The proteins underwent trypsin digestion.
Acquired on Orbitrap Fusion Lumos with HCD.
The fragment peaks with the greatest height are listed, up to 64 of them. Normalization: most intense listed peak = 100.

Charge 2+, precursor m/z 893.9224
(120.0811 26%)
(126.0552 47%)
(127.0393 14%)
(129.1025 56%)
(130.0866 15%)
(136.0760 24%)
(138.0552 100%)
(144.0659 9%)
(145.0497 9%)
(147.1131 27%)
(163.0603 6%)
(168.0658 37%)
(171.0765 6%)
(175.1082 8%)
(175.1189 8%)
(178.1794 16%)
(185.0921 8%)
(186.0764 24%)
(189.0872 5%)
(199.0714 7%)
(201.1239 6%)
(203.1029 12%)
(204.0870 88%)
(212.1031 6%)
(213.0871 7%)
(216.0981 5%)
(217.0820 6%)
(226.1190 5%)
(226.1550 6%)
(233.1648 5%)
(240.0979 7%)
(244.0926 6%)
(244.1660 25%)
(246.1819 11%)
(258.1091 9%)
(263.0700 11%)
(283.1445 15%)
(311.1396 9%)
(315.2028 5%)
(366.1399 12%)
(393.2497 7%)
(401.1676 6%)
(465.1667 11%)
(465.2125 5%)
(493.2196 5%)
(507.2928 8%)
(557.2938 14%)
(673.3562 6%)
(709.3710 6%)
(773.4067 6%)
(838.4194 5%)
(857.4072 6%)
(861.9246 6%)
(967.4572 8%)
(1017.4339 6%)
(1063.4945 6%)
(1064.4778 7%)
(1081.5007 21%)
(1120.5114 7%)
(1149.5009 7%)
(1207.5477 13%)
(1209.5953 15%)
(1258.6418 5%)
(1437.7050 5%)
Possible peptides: {"TTM[+15.9949]DLKNEEAMNFVK": "99%"}
Modifications: oxidation on M3
Molecular formula: C75H123N19O27S2
Theoretical neutral mass: 1785.8277 Da
Precursor error: +1.4 ppm
Cleavages seen: 13 of 14
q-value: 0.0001
Stretches of unproven order: none
Assignments: 147.1131 is y1 | 246.1819 is y2 | 393.2497 is y3 | 507.2928 is y4 | 709.3710 is y6 | 838.4194 is y7 | 967.4572 is y8 | 1081.5007 is y9 | 1209.5953 is y10 | 1437.7050 is y12 | 203.1029 is b2 | 465.1667 is b4 | 1149.5009 is b10 | 129.1025 is y1-H2O | 130.0866 is y1-NH3 | 1063.4945 is y9-H2O | 1064.4778 is y9-NH3 | 185.0921 is b2-H2O | 401.1676 is b4-CH4SO | 175.1082 is a2 | 861.9246 is precursor-CH4SO^2+ | 120.0811 is F immonium